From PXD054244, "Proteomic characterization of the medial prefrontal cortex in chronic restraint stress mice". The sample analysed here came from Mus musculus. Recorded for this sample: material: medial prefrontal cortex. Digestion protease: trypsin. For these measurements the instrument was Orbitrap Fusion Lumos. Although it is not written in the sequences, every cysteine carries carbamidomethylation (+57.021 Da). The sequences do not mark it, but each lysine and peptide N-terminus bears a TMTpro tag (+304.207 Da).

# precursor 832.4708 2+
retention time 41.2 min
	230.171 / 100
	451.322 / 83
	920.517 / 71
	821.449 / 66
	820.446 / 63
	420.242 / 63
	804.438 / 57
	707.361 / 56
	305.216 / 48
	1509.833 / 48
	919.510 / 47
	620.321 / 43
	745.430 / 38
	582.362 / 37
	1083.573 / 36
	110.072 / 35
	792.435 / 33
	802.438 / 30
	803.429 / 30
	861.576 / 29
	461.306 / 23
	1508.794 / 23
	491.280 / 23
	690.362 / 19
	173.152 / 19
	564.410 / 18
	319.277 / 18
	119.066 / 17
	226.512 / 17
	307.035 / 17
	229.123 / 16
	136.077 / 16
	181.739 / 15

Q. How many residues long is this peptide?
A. Peptide length = 9 residues.

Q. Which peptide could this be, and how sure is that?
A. DAESLVYMK
Match probability: 0.99

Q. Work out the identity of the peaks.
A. imm. Y = 136.08; cleaved tag = 305.22; b1 = 420.24; y1 = 451.32; b2 = 491.28; y2 = 582.36; b3 = 620.32; b4 = 707.36; y3 = 745.43; b5-H2O = 802.44; b5 = 820.45; b5 13C = 821.45; b6 = 919.51

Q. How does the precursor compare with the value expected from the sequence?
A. The computed m/z is 832.4647; the error is therefore +7.4 ppm.

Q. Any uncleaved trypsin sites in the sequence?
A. Zero.

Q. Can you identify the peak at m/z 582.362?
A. m/z 582.362 is labelled y2, which refers to the last 2 residues (MK), charge 1+.

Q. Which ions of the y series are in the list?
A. y1, y2 and y3.